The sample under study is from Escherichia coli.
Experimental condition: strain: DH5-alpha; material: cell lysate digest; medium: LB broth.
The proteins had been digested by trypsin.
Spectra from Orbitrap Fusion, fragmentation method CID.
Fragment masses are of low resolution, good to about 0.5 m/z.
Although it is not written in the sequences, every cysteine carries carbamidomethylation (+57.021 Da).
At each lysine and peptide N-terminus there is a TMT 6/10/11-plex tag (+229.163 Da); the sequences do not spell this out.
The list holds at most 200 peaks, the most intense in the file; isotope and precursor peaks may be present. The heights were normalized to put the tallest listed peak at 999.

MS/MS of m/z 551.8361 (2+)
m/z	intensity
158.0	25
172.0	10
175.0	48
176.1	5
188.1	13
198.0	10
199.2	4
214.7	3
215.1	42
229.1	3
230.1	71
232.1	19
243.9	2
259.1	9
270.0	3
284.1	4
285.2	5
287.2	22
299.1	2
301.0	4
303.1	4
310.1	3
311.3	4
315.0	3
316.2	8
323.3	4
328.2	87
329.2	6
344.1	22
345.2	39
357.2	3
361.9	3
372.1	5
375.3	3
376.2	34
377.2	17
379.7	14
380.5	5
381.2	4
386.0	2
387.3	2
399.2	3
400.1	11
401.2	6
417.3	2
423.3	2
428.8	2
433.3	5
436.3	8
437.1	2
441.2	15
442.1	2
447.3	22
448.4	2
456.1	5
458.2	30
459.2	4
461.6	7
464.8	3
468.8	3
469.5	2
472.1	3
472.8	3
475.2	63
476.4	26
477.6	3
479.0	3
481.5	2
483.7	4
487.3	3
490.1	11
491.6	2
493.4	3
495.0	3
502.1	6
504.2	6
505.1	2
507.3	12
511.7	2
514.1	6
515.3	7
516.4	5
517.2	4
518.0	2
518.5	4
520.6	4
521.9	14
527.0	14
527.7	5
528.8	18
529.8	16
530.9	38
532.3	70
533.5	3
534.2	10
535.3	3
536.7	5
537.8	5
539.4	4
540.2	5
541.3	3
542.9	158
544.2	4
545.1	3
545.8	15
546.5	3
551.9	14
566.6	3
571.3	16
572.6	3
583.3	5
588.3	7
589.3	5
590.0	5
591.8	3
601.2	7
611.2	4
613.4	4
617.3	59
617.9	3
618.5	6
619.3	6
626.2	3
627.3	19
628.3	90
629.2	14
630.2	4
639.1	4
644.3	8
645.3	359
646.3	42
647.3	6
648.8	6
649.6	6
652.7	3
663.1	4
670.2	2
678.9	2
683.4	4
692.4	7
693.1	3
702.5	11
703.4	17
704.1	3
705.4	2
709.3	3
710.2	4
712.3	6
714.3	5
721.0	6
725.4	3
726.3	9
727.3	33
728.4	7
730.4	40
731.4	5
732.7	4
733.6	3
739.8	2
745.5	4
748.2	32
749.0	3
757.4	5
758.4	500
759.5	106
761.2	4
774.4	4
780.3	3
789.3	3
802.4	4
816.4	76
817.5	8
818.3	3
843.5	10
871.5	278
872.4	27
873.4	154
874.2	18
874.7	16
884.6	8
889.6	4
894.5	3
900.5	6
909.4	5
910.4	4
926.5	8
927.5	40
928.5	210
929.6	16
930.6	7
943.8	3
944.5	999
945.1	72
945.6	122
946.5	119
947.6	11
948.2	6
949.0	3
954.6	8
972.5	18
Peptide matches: {"GGMGLILGR": "99%"}
Elemental formula: C45[13C]4H88N13[15N]O12S | Calculated mass: 1101.6531 Da | Error: +4.1 ppm | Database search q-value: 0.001 | Protein: Fructose-bisphosphate aldolase class 1 (fbaB, P0A991) | Residues: 313-321 | Peptide ends: one end was not made by the enzyme | Order not fixed by the main ion series: none
Ions assigned: y1 (175.0), y3 (345.2), y6 (628.3), y8 (816.4), b1 (287.2), b2 (344.1), b3 (475.2), b4 (532.3), b5 (645.3), b6 (758.4), b7 (871.5), b8 (928.5), y1-NH3 (158.0), y2-NH3 (215.1), y3-NH3 (328.2), a3 (447.3), a5 (617.3), a6 (730.4), prec-H2O^2 (542.9), b3 M+1 (476.4), y6 M+1 (629.2), b5 M+1 (646.3), y8 M+1 (817.5), b7 M+1 (872.4), b8 M+1 (929.6)